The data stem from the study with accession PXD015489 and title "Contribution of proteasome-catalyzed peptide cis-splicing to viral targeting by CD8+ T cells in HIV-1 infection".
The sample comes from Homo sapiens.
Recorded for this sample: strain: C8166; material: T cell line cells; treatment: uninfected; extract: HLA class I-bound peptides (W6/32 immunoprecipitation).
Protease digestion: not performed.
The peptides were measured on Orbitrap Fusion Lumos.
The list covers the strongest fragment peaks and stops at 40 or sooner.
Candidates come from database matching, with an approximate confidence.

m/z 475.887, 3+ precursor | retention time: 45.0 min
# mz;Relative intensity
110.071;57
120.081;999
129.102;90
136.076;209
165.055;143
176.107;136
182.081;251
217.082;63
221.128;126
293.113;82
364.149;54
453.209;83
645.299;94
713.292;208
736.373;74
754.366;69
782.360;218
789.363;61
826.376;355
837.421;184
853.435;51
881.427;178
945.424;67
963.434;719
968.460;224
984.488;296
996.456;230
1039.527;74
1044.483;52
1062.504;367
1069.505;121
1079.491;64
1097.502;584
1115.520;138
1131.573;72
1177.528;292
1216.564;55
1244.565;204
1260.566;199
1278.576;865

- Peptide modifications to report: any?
  No, none.

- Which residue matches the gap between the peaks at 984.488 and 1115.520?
  Delta = 131.032; match: methionine (M) (residue mass 131.040).

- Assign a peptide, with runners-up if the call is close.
  FTDVHIRDMEY (99%)

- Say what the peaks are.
  182.081,y1 +Y
713.292,y5
826.376,y6 +I
963.434,y7 +H
1062.504,y8 +V
1177.528,y9 +D
1278.576,y10 +T
364.149,b3 +FTD
984.488,b8
1115.520,b9 +M
1244.565,b10 +E
293.113,y2-H2O
945.424,y7-H2O
1044.483,y8-H2O
1260.566,y10-H2O
221.128,a2
217.082,int TD
453.209,int TDVH
110.071,imm H
120.081,imm F
136.076,imm Y